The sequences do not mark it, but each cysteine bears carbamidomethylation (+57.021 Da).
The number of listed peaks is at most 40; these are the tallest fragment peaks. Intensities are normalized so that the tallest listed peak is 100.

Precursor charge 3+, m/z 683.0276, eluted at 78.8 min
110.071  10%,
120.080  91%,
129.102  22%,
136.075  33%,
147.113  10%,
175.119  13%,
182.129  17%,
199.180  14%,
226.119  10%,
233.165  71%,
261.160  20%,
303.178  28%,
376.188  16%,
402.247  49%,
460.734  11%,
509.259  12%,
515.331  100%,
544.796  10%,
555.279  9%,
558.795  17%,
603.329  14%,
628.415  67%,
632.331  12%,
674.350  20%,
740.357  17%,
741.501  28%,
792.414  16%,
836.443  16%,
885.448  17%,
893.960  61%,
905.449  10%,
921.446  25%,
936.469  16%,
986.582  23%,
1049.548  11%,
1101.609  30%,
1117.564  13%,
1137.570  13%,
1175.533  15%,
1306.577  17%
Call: FIDAQENKDGGMLILVAGR
Conf.: very strong, 99%
Theoretical neutral mass: 2046.0568 Da | Error: +2.0 ppm | Bonds covered: 11 of 18 | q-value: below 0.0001 | Order taken from the database: F1-I2, A4-K8, A17-G18
Identified fragments:
110.071  10% = unassigned,
120.080  91% = immonium F,
129.102  22% = unassigned,
136.075  33% = unassigned,
147.113  10% = unassigned,
175.119  13% = y1,
182.129  17% = unassigned,
199.180  14% = unassigned,
226.119  10% = unassigned,
233.165  71% = a2,
261.160  20% = b2,
303.178  28% = y3,
376.188  16% = b3,
402.247  49% = y4,
460.734  11% = unassigned,
509.259  12% = unassigned,
515.331  100% = y5,
544.796  10% = unassigned,
555.279  9% = unassigned,
558.795  17% = unassigned,
603.329  14% = unassigned,
628.415  67% = y6,
632.331  12% = unassigned,
674.350  20% = unassigned,
740.357  17% = unassigned,
741.501  28% = y7,
792.414  16% = y15-NH3 2+,
836.443  16% = y16 2+,
885.448  17% = y17-NH3 2+,
893.960  61% = y17 2+,
905.449  10% = unassigned,
921.446  25% = unassigned,
936.469  16% = unassigned,
986.582  23% = y10,
1049.548  11% = unassigned,
1101.609  30% = y11,
1117.564  13% = unassigned,
1137.570  13% = unassigned,
1175.533  15% = b11,
1306.577  17% = b12

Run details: Sample source (organism): Toxoplasma gondii ME49. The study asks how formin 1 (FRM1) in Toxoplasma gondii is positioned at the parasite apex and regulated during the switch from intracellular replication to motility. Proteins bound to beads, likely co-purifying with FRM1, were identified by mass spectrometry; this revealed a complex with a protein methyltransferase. Experimental condition: strain: ME49; extract: in-gel tryptic digest. The proteins had been digested by trypsin. Data were collected on Orbitrap Eclipse.